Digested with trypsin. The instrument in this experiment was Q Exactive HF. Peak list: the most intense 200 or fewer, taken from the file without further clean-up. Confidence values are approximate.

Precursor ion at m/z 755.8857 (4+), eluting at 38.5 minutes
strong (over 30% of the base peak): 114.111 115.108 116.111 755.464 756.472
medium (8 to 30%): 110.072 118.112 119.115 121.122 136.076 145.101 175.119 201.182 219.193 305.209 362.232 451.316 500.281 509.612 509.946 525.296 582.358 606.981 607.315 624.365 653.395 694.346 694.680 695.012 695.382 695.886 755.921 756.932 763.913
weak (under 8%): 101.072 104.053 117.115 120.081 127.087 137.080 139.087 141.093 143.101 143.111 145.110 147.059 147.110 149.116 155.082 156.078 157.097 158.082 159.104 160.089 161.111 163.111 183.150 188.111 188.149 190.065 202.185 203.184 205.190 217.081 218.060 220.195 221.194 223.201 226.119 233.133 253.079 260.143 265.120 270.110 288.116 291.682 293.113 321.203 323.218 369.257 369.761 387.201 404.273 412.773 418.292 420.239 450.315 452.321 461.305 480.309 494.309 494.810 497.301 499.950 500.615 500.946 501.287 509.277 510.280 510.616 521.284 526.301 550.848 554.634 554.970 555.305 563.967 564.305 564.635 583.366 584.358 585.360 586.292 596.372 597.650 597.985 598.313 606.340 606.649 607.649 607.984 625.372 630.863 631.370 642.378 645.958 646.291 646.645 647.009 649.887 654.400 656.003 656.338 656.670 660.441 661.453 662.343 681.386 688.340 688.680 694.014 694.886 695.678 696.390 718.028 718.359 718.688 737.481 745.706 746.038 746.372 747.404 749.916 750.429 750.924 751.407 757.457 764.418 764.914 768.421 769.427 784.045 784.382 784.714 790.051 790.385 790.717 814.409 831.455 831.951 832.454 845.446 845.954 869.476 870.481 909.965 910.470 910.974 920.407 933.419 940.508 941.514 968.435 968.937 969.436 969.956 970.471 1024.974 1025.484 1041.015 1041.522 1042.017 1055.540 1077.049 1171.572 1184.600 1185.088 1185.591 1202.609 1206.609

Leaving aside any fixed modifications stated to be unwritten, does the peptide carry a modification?
Yes, this peptide carries an iTRAQ 8-plex tag on the N-terminus, an iTRAQ 8-plex tag on K1, carbamidomethylation on C5 and an iTRAQ 8-plex tag on K17.

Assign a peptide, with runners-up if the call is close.
[iTRAQ8plex]-K[iTRAQ8plex]SYLC[Carbamidomethyl]EHYEFDATDAMK[iTRAQ8plex] (prob. 0.99)

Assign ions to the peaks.
116.11: reporter; 114.11: reporter; 115.11: reporter; 451.32: y1; 694.68: b11(3+) isotope; 694.35: b11(3+); 606.98: b9(3+); 110.07: H immonium; 118.11: reporter; 695.38: b6(2+); 607.32: b9(3+) isotope; 509.61: b7(3+); 119.12: reporter; 695.01: b11(3+) 2nd isotope; 121.12: reporter; 136.08: Y immonium; 582.36: y2; 509.95: b7(3+) isotope; 763.91: b7(2+); 653.40: y3; 695.89: b6(2+) isotope; 790.39: b14(3+) isotope; 369.26: b1(2+); 607.65: b9(3+) 2nd isotope; 764.42: b7(2+) isotope; 790.05: b14(3+); 768.42: y4; 563.97: b8(3+); 869.48: y5; 718.03: b12(3+); 656.00: b10(3+); 630.86: b5(2+); 452.32: y1 isotope; 718.36: b12(3+) isotope; 656.34: b10(3+) isotope; 510.28: b7(3+) 2nd isotope; 696.39: b6(2+) 2nd isotope; 564.31: b8(3+) isotope; 550.85: b4(2+); 494.31: b3(2+); 104.05: M immonium; 909.97: b9(2+); 790.72: b14(3+) 2nd isotope; 764.91: b7(2+) 2nd isotope; 1041.52: b11(2+) isotope; 718.69: b12(3+) 2nd isotope; 583.37: y2 isotope; 656.67: b10(3+) 2nd isotope; 910.47: b9(2+) isotope; 654.40: y3 isotope; 1041.02: b11(2+); 293.11: int YE; 769.43: y4 isotope; 845.45: b8(2+); 940.51: y6; 607.98: b9(3+) 3rd isotope; 288.12: int DAT; 1055.54: y7; 412.77: b2(2+); 369.76: b1(2+) isotope; 1042.02: b11(2+) 2nd isotope; 291.68: y2(2+); 494.81: b3(2+) isotope; 217.08: int TD; 631.37: b5(2+) isotope; 117.12: reporter; 564.64: b8(3+) 2nd isotope; 845.95: b8(2+) isotope; 1184.60: y8-H2O; 870.48: y5 isotope; 1202.61: y8; 137.08: Y immonium isotope; 510.62: b7(3+) 3rd isotope; 270.11: int DAT-H2O; 910.97: b9(2+) 2nd isotope; 941.51: y6 isotope; 265.12: int YE-CO

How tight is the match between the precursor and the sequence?
The calculated m/z is 755.8870, so the error is -1.7 ppm.

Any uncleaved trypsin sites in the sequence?
Yes, 1; the enzyme did not cut after K1.